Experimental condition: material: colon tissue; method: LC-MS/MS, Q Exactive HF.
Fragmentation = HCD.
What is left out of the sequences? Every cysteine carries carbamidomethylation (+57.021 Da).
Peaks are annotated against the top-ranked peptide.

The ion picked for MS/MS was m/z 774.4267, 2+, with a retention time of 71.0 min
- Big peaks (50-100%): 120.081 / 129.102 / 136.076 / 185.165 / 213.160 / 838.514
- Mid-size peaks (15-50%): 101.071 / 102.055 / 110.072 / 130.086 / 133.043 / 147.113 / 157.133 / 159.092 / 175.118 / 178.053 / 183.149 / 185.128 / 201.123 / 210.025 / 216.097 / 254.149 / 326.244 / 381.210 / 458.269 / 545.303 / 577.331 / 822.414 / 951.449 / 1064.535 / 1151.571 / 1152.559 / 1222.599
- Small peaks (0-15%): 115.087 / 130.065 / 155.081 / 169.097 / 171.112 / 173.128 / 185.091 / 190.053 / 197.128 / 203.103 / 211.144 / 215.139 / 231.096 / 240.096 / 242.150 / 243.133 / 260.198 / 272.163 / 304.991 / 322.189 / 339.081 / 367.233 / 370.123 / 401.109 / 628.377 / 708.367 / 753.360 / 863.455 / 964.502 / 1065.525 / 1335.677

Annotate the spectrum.
- imm. E, 102.055
- imm. Y, 136.076
- internal-IA-CO, 157.133
- internal-SL-CO, 173.128
- y1, 175.118
- internal-SP, 185.091
- internal-IA, 185.128
- a2, 185.165
- internal-PV, 197.128
- internal-SL, 201.123
- b2, 213.160
- internal-LE-CO, 215.139
- internal-LE, 243.133
- b3, 326.244
- y4, 458.269
- y5, 545.303
- y6, 708.367
- y7, 822.414
- y8, 951.449
- y9, 1064.535
- y10, 1151.571
- y11, 1222.599
- y12, 1335.677

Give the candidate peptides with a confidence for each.
1) LVIASLENYSPVSR [99%]

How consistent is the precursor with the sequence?
The calculated m/z equals 774.4250; accordingly, the error equals +2.2 ppm.

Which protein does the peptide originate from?
Cytochrome b-c1 complex subunit 2, mitochondrial (UQCRC2, P22695), residues 47 to 60.